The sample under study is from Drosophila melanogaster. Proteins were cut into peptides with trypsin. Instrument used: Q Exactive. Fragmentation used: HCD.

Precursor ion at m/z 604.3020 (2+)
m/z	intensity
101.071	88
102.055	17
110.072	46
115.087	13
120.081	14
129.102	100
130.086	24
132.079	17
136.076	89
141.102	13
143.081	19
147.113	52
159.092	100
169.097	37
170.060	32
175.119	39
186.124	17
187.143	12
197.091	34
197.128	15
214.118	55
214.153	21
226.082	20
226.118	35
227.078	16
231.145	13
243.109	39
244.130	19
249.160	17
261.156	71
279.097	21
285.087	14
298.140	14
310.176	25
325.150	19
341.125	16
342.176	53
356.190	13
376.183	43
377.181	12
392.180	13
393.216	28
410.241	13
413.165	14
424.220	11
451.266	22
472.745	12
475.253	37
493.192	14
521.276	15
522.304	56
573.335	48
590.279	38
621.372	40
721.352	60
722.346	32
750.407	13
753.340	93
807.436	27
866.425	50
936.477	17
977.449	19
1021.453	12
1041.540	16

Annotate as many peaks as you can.
immonium Q 101.07
y(1)-H2O 129.10
y(1)-NH3 130.09
immonium Y 136.08
y(1) 147.11
a(2) 186.12
b(2)-NH3 197.09
b(2) 214.12
y(2)-NH3 244.13
y(2) 261.16
b(3)-NH3 325.15
b(3) 342.18
internal NQI 356.19
y(3) 376.18
internal IYD 392.18
y(4) 475.25
internal YDVD 493.19
y(5) 590.28
y(6) 753.34
y(7) 866.43
y(8)-NH3 977.45

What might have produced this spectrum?
  VNQIYDVDNK - 99%

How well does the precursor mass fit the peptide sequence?
+1.1 ppm, based on a calculated m/z of 604.3013.

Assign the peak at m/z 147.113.
The peak at m/z 147.113 belongs to y(1), i.e. the last residue (K), charge 1+.

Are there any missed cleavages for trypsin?
No site was missed.